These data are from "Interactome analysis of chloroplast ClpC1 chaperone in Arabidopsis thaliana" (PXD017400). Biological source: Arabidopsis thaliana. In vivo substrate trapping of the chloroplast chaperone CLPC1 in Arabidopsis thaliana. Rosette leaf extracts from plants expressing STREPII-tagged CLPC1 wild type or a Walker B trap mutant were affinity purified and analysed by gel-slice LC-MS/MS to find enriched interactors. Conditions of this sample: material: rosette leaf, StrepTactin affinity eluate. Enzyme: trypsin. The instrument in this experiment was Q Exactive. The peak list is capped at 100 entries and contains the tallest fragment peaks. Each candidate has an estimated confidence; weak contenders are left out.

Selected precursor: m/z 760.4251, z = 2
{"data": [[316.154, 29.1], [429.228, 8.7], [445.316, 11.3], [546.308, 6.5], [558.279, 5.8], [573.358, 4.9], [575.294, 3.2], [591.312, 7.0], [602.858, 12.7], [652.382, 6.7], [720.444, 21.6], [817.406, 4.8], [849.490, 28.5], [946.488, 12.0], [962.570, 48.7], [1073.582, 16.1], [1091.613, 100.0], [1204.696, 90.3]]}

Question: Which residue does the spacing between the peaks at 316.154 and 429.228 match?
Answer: The separation is 113.074, consistent with leucine or isoleucine (L/I) at residue mass 113.084.

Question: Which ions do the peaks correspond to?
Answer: 445.316 (y_4), 720.444 (y_6 +FQ), 849.490 (y_7 +E), 962.570 (y_8 +L), 1091.613 (y_9 +E), 546.308 (y_9²⁺), 1204.696 (y_10 +I), 602.858 (y_10²⁺), 652.382 (y_11²⁺ +V), 316.154 (b_3 +DTV), 429.228 (b_4 +I), 558.279 (b_5 +E), 1073.582 (y_9-H2O)

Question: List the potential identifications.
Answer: DTVIELEFQGIKK
Conf.: almost certain, 99%

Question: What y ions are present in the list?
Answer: y4, y6, y7, y8, y9, y10 and y11.

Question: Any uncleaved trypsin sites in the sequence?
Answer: 1 (after K12).

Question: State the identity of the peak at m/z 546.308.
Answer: m/z 546.308 is due to y_9²⁺, that is, the last 9 residues (ELEFQGIKK), charge 2+.